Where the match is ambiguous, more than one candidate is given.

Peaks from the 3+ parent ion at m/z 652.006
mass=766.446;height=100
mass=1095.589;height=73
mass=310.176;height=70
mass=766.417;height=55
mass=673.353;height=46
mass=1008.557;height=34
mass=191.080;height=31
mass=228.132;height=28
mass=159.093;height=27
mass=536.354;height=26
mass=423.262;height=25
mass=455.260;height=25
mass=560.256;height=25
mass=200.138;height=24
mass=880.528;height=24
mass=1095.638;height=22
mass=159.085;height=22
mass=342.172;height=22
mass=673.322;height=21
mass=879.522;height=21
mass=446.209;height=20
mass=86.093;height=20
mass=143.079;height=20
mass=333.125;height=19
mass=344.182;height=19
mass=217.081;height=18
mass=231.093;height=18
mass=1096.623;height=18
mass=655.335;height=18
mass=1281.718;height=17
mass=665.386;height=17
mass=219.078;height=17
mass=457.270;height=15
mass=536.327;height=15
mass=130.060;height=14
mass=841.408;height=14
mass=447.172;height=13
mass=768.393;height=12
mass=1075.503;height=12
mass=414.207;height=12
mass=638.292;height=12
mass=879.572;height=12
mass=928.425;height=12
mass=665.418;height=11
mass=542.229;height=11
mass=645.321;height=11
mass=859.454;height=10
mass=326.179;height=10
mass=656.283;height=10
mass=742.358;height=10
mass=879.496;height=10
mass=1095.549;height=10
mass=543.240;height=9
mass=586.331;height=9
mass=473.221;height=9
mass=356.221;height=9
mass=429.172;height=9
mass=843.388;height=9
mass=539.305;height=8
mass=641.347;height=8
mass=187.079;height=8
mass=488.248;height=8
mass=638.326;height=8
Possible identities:
1. SMNINLWSEITELLYK, probability 99%
Calculated mass: 1952.9918 Da
Intensity explained: 56%
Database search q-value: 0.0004
Taxon: Homo sapiens
Order not shown by the fragments: S1-M2, Y15-K16
Peak annotations:
- y_2, 310.176
- y_3, 423.262
- y_4, 536.354
- y_5, 665.386
- y_6, 766.446
- y_7, 879.522
- y_8, 1008.557
- y_9, 1095.589
- y_10^2+, 641.347
- b_2, 219.078
- b_3, 333.125
- b_4, 446.209
- b_5, 560.256
- b_6, 673.322
- b_9, 1075.503
- y_9-H2O^2+, 539.305
- y_14-H2O^2+, 859.454
- b_4-NH3, 429.172
- b_5-H2O, 542.229
- b_6-H2O, 655.335
- b_7-H2O, 841.408
- b_8-H2O, 928.425
- internal SE, 217.081
- internal EIT, 344.182
- internal ELL, 356.221
- internal NINL, 455.260
- internal ITEL, 457.270
- internal MNIN, 473.221
- imm. W, 159.093
- y_7 13C, 880.528

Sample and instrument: Sample source (organism): Homo sapiens. Recorded for this sample: material: induced pluripotent stem cells; strain: 32R1-P32. Digestion enzyme: trypsin. Which instrument? TripleTOF 5600.